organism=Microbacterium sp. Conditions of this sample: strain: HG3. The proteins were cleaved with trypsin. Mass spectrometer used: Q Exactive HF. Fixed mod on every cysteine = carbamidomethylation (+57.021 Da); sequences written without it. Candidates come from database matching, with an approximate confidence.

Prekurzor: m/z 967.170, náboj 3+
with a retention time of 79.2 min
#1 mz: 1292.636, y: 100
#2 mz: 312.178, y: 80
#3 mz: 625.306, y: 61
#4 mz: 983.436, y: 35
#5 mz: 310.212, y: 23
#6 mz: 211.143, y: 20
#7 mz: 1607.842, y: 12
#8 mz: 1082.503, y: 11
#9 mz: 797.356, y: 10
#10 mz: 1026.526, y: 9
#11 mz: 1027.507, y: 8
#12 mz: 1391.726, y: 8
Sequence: KLQDLTVEEHTLTVPLVWGDPTDHR
Posterior probability: 90%
Competing matches: none found
PTMs: none; Molecular formula: C129H203N35O41; Theoretical neutral mass: 2898.4876 Da; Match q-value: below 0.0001; Neutral mass: 2898.488 Da; Order not shown by the fragments: K1-T13, P15-L16, G19-D20, P21-D23, H24-R25
Peaks accounted for: 211.143: internal PL, 310.212: internal VPL, 312.178: y(2), 625.306: y(5), 797.356: y(7), 983.436: y(8), 1082.503: y(9), 1292.636: y(11), 1391.726: y(12)